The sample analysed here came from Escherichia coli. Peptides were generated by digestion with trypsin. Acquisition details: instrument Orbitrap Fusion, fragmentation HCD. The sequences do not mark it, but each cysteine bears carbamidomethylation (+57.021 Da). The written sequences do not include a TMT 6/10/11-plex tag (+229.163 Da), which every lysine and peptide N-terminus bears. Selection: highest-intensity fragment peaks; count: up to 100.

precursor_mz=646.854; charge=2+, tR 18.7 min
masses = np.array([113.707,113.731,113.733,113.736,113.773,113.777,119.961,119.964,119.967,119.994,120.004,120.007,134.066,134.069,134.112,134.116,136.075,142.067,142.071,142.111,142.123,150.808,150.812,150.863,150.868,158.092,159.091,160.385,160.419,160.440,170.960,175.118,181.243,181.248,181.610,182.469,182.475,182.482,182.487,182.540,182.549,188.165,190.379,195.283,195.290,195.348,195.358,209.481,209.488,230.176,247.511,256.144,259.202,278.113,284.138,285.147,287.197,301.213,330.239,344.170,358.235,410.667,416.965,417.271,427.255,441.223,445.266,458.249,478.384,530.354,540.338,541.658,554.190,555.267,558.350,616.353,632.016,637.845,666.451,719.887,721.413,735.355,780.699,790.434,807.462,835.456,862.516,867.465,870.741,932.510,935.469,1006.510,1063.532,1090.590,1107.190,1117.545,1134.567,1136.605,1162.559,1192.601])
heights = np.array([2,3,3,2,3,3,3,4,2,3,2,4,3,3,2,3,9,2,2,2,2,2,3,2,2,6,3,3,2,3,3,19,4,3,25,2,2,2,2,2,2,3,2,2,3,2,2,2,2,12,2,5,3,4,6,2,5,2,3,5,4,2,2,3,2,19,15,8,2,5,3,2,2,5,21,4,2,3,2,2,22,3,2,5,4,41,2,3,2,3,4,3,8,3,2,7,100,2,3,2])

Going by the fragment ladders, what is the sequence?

At charge 2+, a precursor m/z of 646.854 gives a neutral mass of 1291.693 Da.

y ions in order from the C-terminus, measured from water plus a proton (19.018):
y1 175.118: +156.100 = R
y3 458.249: +283.131 = a mass that would fit P + W
y5 735.355: +277.106 = a mass that would fit N + Y
y7 935.469: +200.114 = a mass that would fit L/I + S, or T + V
y8 1006.510: +71.041 = A
From the final y ion to the full peptide (MH+): 286.19 = G with the terminal +229.16

With a proton (1.007) as the starting point, the b ladder from the N-terminus reads:
b1 287.197: +286.190 = G with the terminal +229.16
b2 358.235: +71.038 = A
b3 445.266: +87.031 = S
b4 558.350: +113.084 = L/I
b5 721.413: +163.063 = Y
b6 835.456: +114.043 = N
b7 932.510: +97.054 = P
Taking water and the last b ion from MH+ leaves 342.18 = a mass that would fit R + W

From b 932.510, y 175.118 and the neutral mass: 186.08 = W

Calculated mass 1291.688 Da; matched peptide GASIYNPWR. The masses do not tell L from I, so that choice is not read from the ladders.

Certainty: secure, 99%
Assigned peaks: 136.08 is Imm-Y | 158.09 is y1-NH3 | 159.09 is Imm-W | 175.12 is y1 | 259.20 is a1 | 287.20 is b1 | 330.24 is a2 | 344.17 is y2-NH3 | 358.24 is b2 | 417.27 is a3 | 427.26 is b3-H2O | 441.22 is y3-NH3 | 445.27 is b3 | 458.25 is y3 | 530.35 is a4 | 540.34 is b4-H2O | 555.27 is y4-NH3 | 558.35 is b4 | 637.85 is p-H2O^2+ | 721.41 is b5 | 735.36 is y5 | 807.46 is a6 | 835.46 is b6 | 932.51 is b7 | 935.47 is y7 | 1006.51 is y8